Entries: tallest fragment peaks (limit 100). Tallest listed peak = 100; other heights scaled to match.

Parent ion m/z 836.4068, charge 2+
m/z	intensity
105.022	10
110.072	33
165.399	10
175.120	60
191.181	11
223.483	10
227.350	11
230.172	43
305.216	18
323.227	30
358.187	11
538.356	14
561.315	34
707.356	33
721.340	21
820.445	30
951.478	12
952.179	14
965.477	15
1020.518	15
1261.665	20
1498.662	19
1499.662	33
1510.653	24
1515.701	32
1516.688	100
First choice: [+304.2071]-GSEELMC[+57.0215]LSGER (0.90)
Modifications: a TMTpro tag on the N-terminus and carbamidomethylation on C7 | Monoisotopic mass: 1670.7928 Da | Share of listed intensity explained: 26% | Bond coverage: 4 of 11 | Source protein: CUB and Sushi multiple domains 2 (Csmd2, V9GX34) | Position in protein: 1291-1302
Labelled peaks:
y(1)	175.120
cleaved tag	305.216
b(4)	707.356
y(6)	721.340
b(5)	820.445
b(6)	951.478

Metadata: The sample was prepared from Mus musculus. Conditions of this sample: material: medial prefrontal cortex. Digestion enzyme: trypsin. MS instrument: Orbitrap Fusion Lumos.